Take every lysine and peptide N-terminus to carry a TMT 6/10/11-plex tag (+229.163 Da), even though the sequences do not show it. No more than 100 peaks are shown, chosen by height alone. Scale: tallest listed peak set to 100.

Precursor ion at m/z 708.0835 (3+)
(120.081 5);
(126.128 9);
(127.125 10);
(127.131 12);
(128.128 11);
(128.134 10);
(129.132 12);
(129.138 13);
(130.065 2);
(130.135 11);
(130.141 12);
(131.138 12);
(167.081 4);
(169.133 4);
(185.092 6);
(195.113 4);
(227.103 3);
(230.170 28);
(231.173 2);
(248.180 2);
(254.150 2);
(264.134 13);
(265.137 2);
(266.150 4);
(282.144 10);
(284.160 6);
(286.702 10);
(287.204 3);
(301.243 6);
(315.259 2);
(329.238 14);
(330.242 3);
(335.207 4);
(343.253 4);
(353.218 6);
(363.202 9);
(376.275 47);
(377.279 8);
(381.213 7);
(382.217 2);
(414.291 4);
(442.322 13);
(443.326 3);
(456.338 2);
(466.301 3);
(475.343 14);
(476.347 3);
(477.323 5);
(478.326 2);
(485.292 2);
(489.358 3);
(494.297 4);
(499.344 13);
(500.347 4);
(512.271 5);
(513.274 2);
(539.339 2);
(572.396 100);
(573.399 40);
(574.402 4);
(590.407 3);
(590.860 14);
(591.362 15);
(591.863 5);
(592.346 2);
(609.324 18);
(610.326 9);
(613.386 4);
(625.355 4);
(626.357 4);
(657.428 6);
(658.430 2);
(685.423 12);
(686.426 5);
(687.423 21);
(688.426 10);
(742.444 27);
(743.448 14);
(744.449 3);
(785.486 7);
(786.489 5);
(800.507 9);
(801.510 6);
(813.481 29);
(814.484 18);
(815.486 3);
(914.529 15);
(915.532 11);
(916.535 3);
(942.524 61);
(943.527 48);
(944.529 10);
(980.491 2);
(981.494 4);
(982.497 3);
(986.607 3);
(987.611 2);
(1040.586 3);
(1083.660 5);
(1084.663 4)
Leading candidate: VLGWGAEPPSVLDPVK
How sure: near certain
Other possibilities: none close
Formula: C94[13C]8H162N20[15N]2O26; Calculated mass: 2121.2240 Da; Mass error: +2.2 ppm; Cleavages seen: 14 of 15; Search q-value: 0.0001
Assigned peaks: y1 at 376.28; y2 at 475.34; y3 at 572.40; y3(2+) at 286.70; y4 at 687.42; y5 at 800.51; y7 at 986.61; y8 at 1083.66; y9(2+) at 590.86; b1 at 329.24; b2 at 442.32; b3 at 499.34; b4 at 685.42; b5 at 742.44; b6 at 813.48; b7 at 942.52; y4-H2O(2+) at 335.21; y7-NH3(2+) at 485.29; a1 at 301.24; a4 at 657.43; a6 at 785.49; a7 at 914.53; int PS-H2O at 167.08; int PS at 185.09; int PP at 195.11; int EP at 227.10; int PPS-H2O at 264.13; int PSV-H2O at 266.15; int PPS at 282.14; int PSV at 284.16; int PPSV at 381.21; int PPSVL at 494.30; int PSVLD at 512.27; int PPSVLD at 609.32; whole tag at 230.17; reporter ion at 126.13; reporter ion at 127.13; reporter ion at 127.13; reporter ion at 128.13; reporter ion at 128.13; reporter ion at 129.13; reporter ion at 129.14; reporter ion at 130.14; reporter ion at 130.14; reporter ion at 131.14; whole tag 13C at 231.17; int PPS-H2O 13C at 265.14; y3(2+) 13C at 287.20; b1 13C at 330.24; y1 13C at 377.28; int PPSV 13C at 382.22; b2 13C at 443.33; y2 13C at 476.35; b3 13C at 500.35; int PSVLD 13C at 513.27; y3 13C at 573.40; y3 13C2 at 574.40; y9(2+) 13C at 591.36; y9(2+) 13C2 at 591.86; int PPSVLD 13C at 610.33; a4 13C at 658.43; b4 13C at 686.43; y4 13C at 688.43; b5 13C at 743.45; b5 13C2 at 744.45; a6 13C at 786.49; y5 13C at 801.51; b6 13C at 814.48; b6 13C2 at 815.49; a7 13C at 915.53; a7 13C2 at 916.54; b7 13C at 943.53; b7 13C2 at 944.53; y7 13C at 987.61; y8 13C at 1084.66

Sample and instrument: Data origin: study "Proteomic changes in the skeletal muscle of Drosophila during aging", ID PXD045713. The sample comes from Drosophila melanogaster. Sample conditions: run type: fraction series; strain: w1118; material: thorax (skeletal muscle), male; mixed conditions: age 1 week and 8 weeks; fraction: 6. Proteins were subjected to digestion with trypsin. Instrument = Orbitrap Fusion; fragmentation = HCD.